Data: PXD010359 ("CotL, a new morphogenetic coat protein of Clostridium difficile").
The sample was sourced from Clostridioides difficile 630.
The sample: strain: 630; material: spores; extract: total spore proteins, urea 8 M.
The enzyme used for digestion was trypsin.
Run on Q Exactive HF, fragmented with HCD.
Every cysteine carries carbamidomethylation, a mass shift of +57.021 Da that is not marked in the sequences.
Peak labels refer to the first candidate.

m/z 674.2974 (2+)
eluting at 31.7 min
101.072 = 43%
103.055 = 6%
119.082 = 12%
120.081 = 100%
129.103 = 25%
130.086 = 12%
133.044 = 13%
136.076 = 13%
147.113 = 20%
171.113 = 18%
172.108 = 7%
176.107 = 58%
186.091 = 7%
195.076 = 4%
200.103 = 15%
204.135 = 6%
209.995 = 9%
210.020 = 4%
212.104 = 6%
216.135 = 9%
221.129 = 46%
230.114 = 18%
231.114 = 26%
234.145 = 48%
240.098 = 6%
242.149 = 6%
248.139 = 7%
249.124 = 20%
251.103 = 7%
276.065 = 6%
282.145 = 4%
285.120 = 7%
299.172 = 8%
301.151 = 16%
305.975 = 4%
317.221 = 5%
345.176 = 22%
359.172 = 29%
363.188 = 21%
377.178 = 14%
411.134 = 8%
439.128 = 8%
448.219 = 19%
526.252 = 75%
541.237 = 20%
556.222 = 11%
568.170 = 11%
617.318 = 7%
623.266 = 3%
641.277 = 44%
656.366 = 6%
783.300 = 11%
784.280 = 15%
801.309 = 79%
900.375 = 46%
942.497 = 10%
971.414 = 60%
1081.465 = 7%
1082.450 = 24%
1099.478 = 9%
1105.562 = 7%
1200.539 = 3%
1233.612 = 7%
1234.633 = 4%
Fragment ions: y1 +K = 147.11, y2 +S = 234.15, y3 +E = 363.19, y4 +Y = 526.25, y5 +D = 641.28, y6 +C = 801.31, y7 +V = 900.38, y8 +A = 971.41, y9 +Q = 1099.48, b2 +FT = 249.12, b3 +Q = 377.18, b4 +A = 448.22, y1-H2O = 129.10, y1-NH3 = 130.09, y2-H2O = 216.14, y3-H2O = 345.18, y5-H2O = 623.27, y6-H2O = 783.30, y6-NH3 = 784.28, y9-H2O = 1081.47, y9-NH3 = 1082.45, y9-H2O^2+ = 541.24, b2-H2O = 231.11, b3-H2O = 359.17, a2 = 221.13, AV internal = 171.11, QA-CO internal = 172.11, QA internal = 200.10, TQ-H2O internal = 212.10, TQ internal = 230.11, CD internal = 276.07, QAV internal = 299.17, TQA internal = 301.15, CDY internal = 439.13, CDYE internal = 568.17, imm. Q = 101.07, imm. F = 120.08, imm. C(cam) = 133.04, imm. Y = 136.08
Ranked matches:
* FTQAVCDYESK: 99%
Modified residues: only the fixed ones; Molecular formula: C58H86N14O21S; Monoisotopic mass: 1346.5813 Da; Share of listed intensity explained: 82%; Bond coverage: 9 of 10; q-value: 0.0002; Species: Clostridioides difficile; Measured neutral mass: 1346.580 Da; Order not shown by the fragments: F1-T2